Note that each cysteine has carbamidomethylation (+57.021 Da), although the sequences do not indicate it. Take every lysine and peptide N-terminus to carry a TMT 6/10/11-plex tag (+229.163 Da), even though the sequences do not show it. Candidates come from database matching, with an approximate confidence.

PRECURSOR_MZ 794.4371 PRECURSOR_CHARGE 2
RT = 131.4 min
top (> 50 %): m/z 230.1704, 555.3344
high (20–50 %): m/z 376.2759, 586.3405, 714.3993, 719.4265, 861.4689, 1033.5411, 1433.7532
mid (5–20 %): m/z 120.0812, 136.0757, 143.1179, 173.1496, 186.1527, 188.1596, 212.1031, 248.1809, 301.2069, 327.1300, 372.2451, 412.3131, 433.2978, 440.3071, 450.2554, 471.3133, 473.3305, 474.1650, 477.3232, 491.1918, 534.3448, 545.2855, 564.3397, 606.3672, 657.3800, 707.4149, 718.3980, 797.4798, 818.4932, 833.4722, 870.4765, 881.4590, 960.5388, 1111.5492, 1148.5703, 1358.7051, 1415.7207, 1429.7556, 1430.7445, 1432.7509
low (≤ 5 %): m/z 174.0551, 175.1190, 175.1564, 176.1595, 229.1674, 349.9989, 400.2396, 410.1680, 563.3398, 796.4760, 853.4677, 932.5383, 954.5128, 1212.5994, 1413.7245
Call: PIDYYTETK, probability 99%
PTMs: only the fixed ones | Molecular formula: C68[13C]8H116N12[15N]2O22 | Precursor mass error: -0.1 ppm | Share of listed intensity explained: 42% | Bonds covered: 7 of 8 | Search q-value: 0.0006 | Source protein: Sterol-4-alpha-carboxylate 3-dehydrogenase, decarboxylating (NSDHL, Q15738) | Protein positions: 168-176
Assignments:
- 376.28: y1
- 477.32: y2
- 606.37: y3
- 707.41: y4
- 870.48: y5
- 1033.54: y6
- 1148.57: y7
- 440.31: b2
- 555.33: b3
- 718.40: b4
- 881.46: b5
- 1111.55: b7
- 1212.60: b8
- 412.31: a2
- 853.47: a5
- 136.08: imm(Y)
- 230.17: tag ion

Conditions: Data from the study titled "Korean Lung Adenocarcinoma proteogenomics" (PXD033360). The sample was obtained from Homo sapiens. Recorded for this sample: material: lung tissue; clinical group: never-smoker lung adenocarcinoma without EGFR or ALK alteration; extract: tryptic peptides, high-pH reversed-phase fraction, global proteome; fraction: 10. The proteins were cleaved with trypsin. Instrument = Q Exactive; fragmentation = HCD.